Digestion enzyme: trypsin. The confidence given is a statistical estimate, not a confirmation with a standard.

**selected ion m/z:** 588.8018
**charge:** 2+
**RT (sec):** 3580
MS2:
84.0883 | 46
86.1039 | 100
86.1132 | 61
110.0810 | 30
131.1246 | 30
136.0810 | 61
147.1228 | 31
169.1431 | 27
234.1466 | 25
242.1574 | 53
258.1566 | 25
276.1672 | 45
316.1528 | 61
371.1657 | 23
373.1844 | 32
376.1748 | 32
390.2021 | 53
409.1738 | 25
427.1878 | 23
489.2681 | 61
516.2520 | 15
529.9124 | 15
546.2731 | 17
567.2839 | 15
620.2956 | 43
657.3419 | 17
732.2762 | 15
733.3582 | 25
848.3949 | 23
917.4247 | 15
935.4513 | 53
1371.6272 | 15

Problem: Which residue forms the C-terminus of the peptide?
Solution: Lysine [K].

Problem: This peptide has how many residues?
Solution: A total of 10 residues.

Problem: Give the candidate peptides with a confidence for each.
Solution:
1. IQSDLMVNEK: 0.99

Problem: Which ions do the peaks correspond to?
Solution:
b2 242.1574
int(SDL) 316.1528
y3-NH3 373.1844
y3 390.2021
b4-NH3 427.1878
y4 489.2681
y5 620.2956
y7 848.3949
y8-H2O 917.4247
y8 935.4513